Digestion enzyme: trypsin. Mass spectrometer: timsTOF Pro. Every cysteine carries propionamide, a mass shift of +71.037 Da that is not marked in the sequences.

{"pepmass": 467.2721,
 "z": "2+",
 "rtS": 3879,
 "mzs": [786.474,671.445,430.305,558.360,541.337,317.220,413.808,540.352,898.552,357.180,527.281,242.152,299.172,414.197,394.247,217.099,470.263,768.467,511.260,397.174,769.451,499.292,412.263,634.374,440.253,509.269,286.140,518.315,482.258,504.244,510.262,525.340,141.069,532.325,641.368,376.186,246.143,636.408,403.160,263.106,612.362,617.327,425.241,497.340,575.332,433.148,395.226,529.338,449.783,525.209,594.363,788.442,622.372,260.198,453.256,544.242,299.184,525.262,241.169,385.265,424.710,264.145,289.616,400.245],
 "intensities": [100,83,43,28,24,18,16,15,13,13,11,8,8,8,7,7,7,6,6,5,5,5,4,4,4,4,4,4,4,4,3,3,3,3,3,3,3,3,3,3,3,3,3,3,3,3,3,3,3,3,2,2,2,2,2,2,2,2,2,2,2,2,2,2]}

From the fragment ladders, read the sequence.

Precursor (2+) at m/z 467.2721: neutral mass 932.530 Da.

The y series goes from the C-terminus, and its starting value is water plus a proton (19.018):
y2 260.198: +241.180 = a gap consistent with K + L/I
y3 317.220: +57.022 = G
y4 430.305: +113.085 = L/I
y5 558.360: +128.055 = Q
y6 671.445: +113.085 = L/I
y7 786.474: +115.029 = D
Remaining mass between the last y ion and MH+: 147.06 = F

b series | from N-terminus | start H+ (1.007):
b2 263.106: +262.099 = a gap consistent with D + F, or M + M
b3 376.186: +113.080 = L/I
b4 504.244: +128.058 = Q
b5 617.327: +113.083 = L/I
Difference between MH+ less water and the last b ion: 298.20 = unidentified residues

Together the steps give FDLQLG[241.180], with each open stretch written as its mass. I and L are not distinguished.

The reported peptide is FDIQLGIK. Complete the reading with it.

Gap 241.180 -> IK (241.179)
Peptide mass: 932.533 Da (calculated).

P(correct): 0.99
Fragment annotation: y7 at 786.474; y6 at 671.445; y4 at 430.305; y5 at 558.360; y5-NH3 at 541.337; y3 at 317.220; internal DIQ at 357.180; internal IQ at 242.152; internal QLG at 299.172; internal DIQL at 470.263; y7-H2O at 768.467; y7-NH3 at 769.451; b4 at 504.244; b3 at 376.186; b2 at 263.106; b5 at 617.327; y2 at 260.198